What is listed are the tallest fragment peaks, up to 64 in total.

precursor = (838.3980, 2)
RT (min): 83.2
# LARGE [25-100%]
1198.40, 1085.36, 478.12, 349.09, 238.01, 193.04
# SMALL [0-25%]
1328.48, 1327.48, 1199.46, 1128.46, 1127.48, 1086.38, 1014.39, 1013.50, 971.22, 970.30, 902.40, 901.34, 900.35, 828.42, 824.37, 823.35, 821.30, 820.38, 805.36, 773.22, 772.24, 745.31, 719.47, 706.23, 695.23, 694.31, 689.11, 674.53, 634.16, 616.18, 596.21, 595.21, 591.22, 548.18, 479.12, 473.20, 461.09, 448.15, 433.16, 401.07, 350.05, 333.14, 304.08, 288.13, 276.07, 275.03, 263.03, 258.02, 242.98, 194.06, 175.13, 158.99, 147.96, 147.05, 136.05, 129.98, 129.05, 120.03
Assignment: [+57.0215]-YQELDFEVFDSVK
Estimated confidence: 70%
Assigned peaks: a1 193.04, y9 1085.36, b2 349.09, b3 478.12, y10 1198.40, y5 595.21, y8 970.30, y11 1327.48, y10 isotope 1199.46, y9 isotope 1086.38, y11 isotope 1328.48, y3 333.14, y6 694.31, Y immonium 136.05, y8 isotope 971.22, F immonium 120.03, b5 706.23, y1 147.05, y7 823.35, y1-H2O 129.05, y5 isotope 596.21, y4 448.15, b3 isotope 479.12, b4 591.22, y12-H2O 2+ 719.47, y6 isotope 695.23, b3-NH3 461.09, y7-H2O 805.36, b2 isotope 350.05, b5-NH3 689.11

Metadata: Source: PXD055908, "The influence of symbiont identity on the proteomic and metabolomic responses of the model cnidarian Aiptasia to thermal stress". The sample was prepared from Exaiptasia diaphana. Recorded for this sample: material: host tissue fraction (symbionts removed). Cleavage enzyme: trypsin. How were the spectra acquired? On Orbitrap Fusion Lumos, using HCD. Low-resolution MS/MS; allow 0.5 m/z on fragment masses.